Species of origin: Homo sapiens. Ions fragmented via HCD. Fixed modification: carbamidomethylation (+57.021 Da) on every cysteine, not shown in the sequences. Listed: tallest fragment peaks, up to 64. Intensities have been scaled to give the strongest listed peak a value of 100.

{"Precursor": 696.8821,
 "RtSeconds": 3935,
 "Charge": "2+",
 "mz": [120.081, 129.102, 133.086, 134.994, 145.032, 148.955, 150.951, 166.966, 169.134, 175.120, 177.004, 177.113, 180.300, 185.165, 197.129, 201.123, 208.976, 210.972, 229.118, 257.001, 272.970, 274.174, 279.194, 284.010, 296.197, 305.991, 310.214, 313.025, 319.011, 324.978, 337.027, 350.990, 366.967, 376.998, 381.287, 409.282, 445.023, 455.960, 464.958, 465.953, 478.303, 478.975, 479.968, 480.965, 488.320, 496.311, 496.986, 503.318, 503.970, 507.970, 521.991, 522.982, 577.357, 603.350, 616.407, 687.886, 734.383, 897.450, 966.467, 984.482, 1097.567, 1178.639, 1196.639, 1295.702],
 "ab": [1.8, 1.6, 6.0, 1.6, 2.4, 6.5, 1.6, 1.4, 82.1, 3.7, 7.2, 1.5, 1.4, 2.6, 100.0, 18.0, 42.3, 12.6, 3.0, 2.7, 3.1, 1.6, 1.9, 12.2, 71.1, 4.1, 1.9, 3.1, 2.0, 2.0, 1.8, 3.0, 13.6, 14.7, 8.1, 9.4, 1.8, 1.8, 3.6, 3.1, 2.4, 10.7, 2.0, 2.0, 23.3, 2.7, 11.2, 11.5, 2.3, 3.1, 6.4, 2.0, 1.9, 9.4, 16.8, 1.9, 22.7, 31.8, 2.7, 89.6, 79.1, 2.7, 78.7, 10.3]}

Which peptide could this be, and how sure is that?
PVVLSYMDSLLR (firm)

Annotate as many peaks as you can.
175.120 -> y(1), 488.320 -> y(4), 603.350 -> y(5), 734.383 -> y(6), 897.450 -> y(7), 984.482 -> y(8), 1097.567 -> y(9), 1196.639 -> y(10), 1295.702 -> y(11), 197.129 -> b(2), 296.197 -> b(3), 409.282 -> b(4), 496.311 -> b(5), 966.467 -> y(8)-H2O, 478.303 -> b(5)-H2O, 169.134 -> a(2), 381.287 -> a(4), 201.123 -> LS internal

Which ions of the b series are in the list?
b2, b3, b4 and b5.